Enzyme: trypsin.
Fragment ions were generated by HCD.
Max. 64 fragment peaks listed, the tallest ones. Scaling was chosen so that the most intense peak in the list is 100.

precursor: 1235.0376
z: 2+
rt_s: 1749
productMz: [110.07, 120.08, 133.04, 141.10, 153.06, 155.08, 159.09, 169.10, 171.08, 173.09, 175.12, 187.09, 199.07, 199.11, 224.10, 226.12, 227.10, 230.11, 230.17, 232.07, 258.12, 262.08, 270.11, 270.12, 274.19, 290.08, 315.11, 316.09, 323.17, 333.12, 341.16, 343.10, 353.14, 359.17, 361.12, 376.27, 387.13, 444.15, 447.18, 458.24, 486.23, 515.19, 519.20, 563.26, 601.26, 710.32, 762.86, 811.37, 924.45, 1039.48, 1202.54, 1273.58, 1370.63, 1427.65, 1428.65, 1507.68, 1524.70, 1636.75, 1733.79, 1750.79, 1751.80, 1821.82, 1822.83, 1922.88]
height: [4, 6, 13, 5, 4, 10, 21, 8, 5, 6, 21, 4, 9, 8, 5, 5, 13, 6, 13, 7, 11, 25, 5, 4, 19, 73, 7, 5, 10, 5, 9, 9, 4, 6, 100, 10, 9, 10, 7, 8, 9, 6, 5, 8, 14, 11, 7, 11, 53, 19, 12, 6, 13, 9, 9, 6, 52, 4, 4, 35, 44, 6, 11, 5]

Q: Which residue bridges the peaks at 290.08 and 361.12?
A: Gap: 71.04 | Match: alanine (A) | Residue mass: 71.04

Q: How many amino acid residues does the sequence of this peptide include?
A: 21 residues long.

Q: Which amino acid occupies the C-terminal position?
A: Arginine [R].

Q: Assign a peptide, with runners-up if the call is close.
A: C(cam)EAWTAPEPGPAYDLTFC(cam)EVR (99%)

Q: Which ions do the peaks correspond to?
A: b_3 361.12, b_2 290.08, y_7 924.45, y_13 1524.70, y_15 isotope 1751.80, y_15 1750.79, a_2 262.08, y_1 175.12, W immonium 159.09, y_8 1039.48, y_2 274.19, internal PGPAYD 601.26, a_1 133.04, internal PE 227.10, y_11 1370.63, y_9 1202.54, y_16 isotope 1822.83, y_6 811.37, y_5 710.32, internal AW 258.12, internal PGPA 323.17, internal PG 155.08, y_12 isotope 1428.65, y_12 1427.65, internal AWT-H2O 341.16, internal PGPAY 486.23, b_3-H2O 343.10, y_4 563.26, internal PE-CO 199.11, internal AP 169.10, internal PAYD 447.18, y_13++ 762.86, y_16 1821.82, F immonium 120.08, y_10 1273.58, y_13-NH3 1507.68, internal TA 173.09, internal AWT 359.17, internal GPA 226.12, y_17 1922.88, internal AP-CO 141.10, a_3 333.12, y_15-NH3 1733.79

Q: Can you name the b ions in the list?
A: b2 and b3.